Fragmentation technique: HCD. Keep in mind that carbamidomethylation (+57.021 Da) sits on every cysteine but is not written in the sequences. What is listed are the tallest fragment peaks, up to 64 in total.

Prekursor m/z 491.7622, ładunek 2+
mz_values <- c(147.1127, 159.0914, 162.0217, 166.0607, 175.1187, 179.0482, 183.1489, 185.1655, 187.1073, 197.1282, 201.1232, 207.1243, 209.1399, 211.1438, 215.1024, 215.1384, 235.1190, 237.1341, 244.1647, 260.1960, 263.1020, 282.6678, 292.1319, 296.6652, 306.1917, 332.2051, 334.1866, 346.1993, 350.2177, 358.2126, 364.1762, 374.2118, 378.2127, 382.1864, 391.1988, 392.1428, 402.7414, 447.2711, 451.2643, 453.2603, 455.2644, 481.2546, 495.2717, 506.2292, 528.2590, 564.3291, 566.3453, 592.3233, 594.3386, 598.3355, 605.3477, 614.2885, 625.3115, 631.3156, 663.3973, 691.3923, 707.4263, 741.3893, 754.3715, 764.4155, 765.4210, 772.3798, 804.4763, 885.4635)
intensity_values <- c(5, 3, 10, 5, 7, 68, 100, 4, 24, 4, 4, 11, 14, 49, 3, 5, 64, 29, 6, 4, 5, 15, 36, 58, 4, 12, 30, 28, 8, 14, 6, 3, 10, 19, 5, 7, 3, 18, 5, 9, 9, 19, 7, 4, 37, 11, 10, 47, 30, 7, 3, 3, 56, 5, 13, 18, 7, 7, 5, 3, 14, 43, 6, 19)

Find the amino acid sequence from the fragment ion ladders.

Neutral precursor mass: 981.510 Da, from m/z 491.7622 at charge 2+.

Take water plus a proton (19.018) as the start and read the y series from the C-terminus:
y1 179.0482: +160.0304 = C(+57.02)
y2 292.1319: +113.0837 = L/I
y3 391.1988: +99.0669 = V
y4 528.2590: +137.0602 = H
y5 625.3115: +97.0525 = P
y6 772.3798: +147.0683 = F
y7 885.4635: +113.0837 = L/I
Remainder from the last y ion to MH+: 97.05 = P

The b series is read from the N-terminus and starts from a proton (1.007):
b2 211.1438: +210.1365 = possibly L/I + P
b3 358.2126: +147.0688 = F
b4 455.2644: +97.0518 = P
b5 592.3233: +137.0589 = H
b6 691.3923: +99.0690 = V
b7 804.4763: +113.0840 = L/I
Beyond the last b ion, up to the whole peptide (MH+, less water): 160.03 = C(+57.02)

With a calculated mass of 981.511 Da, PLFPHVLC is the matched peptide. Caveat: nothing in these steps tells L from I.

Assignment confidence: high, 99%
Peaks accounted for: 179.05 -> y1, 292.13 -> y2, 391.20 -> y3, 528.26 -> y4, 625.31 -> y5, 772.38 -> y6, 885.46 -> y7, 211.14 -> b2, 358.21 -> b3, 455.26 -> b4, 592.32 -> b5, 296.67 -> b5++, 691.39 -> b6, 346.20 -> b6++, 804.48 -> b7, 402.74 -> b7++, 183.15 -> a2, 564.33 -> a5, 663.40 -> a6, 207.12 -> internal PH-CO, 209.14 -> internal HV-CO, 235.12 -> internal PH, 237.13 -> internal HV, 334.19 -> internal PHV, 350.22 -> internal HVL, 382.19 -> internal FPH, 447.27 -> internal PHVL, 481.25 -> internal FPHV, 495.27 -> internal LFPH